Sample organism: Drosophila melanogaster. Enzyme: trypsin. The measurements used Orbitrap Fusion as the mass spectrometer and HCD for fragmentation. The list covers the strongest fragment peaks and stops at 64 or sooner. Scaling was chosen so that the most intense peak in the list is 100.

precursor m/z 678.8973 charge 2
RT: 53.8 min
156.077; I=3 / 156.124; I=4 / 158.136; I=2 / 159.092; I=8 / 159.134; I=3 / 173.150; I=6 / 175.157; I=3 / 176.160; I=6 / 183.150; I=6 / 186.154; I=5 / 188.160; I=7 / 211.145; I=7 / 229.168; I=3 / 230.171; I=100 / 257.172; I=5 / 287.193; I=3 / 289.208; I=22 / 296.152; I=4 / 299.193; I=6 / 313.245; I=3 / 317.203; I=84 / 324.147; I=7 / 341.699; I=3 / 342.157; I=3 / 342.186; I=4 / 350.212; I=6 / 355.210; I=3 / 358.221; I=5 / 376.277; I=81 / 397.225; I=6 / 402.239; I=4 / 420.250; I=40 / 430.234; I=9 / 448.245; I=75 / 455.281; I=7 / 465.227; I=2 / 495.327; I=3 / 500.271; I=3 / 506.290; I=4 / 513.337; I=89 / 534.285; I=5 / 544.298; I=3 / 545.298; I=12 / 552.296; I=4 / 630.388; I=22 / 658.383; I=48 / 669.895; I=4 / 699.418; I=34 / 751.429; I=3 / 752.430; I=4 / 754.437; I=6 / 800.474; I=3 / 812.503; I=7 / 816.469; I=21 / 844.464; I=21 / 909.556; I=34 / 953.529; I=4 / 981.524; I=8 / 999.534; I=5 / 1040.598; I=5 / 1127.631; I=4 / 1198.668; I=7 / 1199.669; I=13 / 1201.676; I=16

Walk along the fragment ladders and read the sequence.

The precursor at m/z 678.8973 with charge 2+ has a neutral mass of 1355.780 Da.

y series read C-terminus first; origin at water plus a proton (19.018):
y1 376.277: +357.259 = K(+229.16)
y2 513.337: +137.060 = H
y3 699.418: +186.081 = W
y4 812.503: +113.085 = L/I
y5 909.556: +97.053 = P
y6 1040.598: +131.042 = M
Whole peptide (MH+) minus the last y ion: 316.19 = S with the terminal +229.16

b series, N-terminal end first, starting from the mass of a proton (1.007):
b1 317.203: +316.196 = S with the terminal +229.16
b2 448.245: +131.042 = M
b3 545.298: +97.053 = P
b4 658.383: +113.085 = L/I
b5 844.464: +186.081 = W
b6 981.524: +137.060 = H
Whole peptide (MH+, less water) minus the last b ion: 357.25 = K(+229.16)

The matched sequence, [TMT6plex]-SMPLWHK[TMT6plex], has a theoretical mass of 1355.779 Da. The masses do not tell L from I, so that choice is not read from the ladders.

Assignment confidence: 99%
Marked peaks: 159.092 W immonium | 183.150 int PL-CO | 211.145 int PL | 230.171 whole tag | 289.208 a1 | 296.152 int WH-CO | 317.203 b1 | 324.147 int WH | 342.186 int MPL | 376.277 y1 | 397.225 int PLW | 420.250 a2 | 430.234 b2-H2O | 448.245 b2 | 455.281 y5^2 | 495.327 y2-H2O | 513.337 y2 | 534.285 int PLWH | 545.298 b3 | 630.388 a4 | 658.383 b4 | 669.895 precursor-H2O^2 | 699.418 y3 | 812.503 y4 | 816.469 a5 | 844.464 b5 | 909.556 y5 | 953.529 a6 | 981.524 b6 | 1040.598 y6